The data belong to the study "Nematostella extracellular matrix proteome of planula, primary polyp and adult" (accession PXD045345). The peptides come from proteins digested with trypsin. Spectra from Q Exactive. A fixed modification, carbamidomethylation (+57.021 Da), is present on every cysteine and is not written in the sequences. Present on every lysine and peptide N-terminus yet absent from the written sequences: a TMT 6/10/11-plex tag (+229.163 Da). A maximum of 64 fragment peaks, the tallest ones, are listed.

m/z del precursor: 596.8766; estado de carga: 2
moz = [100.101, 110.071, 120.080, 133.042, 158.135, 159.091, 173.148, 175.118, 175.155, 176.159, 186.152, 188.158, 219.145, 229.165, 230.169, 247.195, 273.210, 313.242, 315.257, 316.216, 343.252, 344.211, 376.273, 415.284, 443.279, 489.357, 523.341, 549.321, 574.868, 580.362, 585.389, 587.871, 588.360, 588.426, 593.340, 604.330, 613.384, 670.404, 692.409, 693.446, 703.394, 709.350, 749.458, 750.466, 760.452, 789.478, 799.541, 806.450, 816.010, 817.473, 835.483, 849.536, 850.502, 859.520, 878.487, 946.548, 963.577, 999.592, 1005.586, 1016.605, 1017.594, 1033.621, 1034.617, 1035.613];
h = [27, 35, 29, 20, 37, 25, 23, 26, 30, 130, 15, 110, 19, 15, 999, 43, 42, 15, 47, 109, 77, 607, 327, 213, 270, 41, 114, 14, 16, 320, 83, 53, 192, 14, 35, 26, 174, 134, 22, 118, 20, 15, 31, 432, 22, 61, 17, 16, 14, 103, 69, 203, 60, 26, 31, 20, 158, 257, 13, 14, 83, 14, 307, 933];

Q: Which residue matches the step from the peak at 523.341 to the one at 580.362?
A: The gap is 57.021, which matches glycine (G), residue mass 57.021.

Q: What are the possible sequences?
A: NVGLGFK (99%)

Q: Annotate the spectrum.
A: 120.080: imm. F; 230.169: tag ion; 316.216: a1; 344.211: b1; 376.273: y1; 415.284: a2; 443.279: b2; 523.341: y2; 580.362: y3; 585.389: a4; 587.871: precursor-18(2+); 588.360: precursor-17(2+); 613.384: b4; 670.404: b5; 693.446: y4; 750.466: y5; 789.478: a6; 817.473: b6; 849.536: y6

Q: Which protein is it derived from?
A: Small ribosomal subunit protein uS17 (NEMVEDRAFT_v1g239074, A7RL80), residues 37 to 43.

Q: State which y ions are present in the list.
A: y1, y2, y3, y4, y5 and y6.